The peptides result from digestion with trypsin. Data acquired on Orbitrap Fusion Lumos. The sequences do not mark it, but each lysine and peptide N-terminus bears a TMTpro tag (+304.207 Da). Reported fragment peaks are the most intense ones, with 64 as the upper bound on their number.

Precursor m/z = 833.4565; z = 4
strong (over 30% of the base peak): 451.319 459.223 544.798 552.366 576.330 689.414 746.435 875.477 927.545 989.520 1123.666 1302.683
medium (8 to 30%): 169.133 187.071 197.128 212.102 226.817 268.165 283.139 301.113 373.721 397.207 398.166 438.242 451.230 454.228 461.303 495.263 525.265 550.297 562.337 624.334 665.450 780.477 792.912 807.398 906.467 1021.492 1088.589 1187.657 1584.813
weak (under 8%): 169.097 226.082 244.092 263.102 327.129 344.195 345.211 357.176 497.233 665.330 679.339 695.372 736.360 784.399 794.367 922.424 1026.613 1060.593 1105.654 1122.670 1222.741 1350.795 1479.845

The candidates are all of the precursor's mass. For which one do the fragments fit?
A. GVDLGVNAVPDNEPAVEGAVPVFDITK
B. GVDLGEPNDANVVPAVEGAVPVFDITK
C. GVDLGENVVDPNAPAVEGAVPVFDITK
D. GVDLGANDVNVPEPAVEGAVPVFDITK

Candidate C. b and y ions matched: 16 for A, 17 for B, 21 for C and 16 for D.

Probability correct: 0.99
Fragment assignments: 552.366 y2; 1123.666 y7; 989.520 b7; 689.414 b4; 576.330 b3; 451.319 y1; 875.477 b6; 1302.683 b10; 746.435 b5; 459.223 PVFD internal; 927.545 y5; 665.450 y3; 1088.589 b8; 780.477 y4; 1187.657 b9; 525.265 PAVEGA internal; 562.337 y7++; 283.139 PNA internal; 197.128 VP internal; 397.207 PAVE internal; 169.133 VP-CO internal; 187.071 GE internal; 301.113 GEN internal; 212.102 PN internal; 268.165 PAV internal; 398.166 DPNA internal; 461.303 b2; 550.297 PNAPAV internal; 454.228 PAVEG internal; 451.230 PNAPA internal; 1584.813 b13; 169.097 AP internal; 344.195 PVF internal; 1026.613 y6; 357.176 AVEG internal; 327.129 DPN internal; 1060.593 a8; 1222.741 y8; 244.092 EN internal; 1350.795 y10; 1105.654 y7-H2O; 1479.845 y11; 263.102 FD internal; 226.082 EN-H2O internal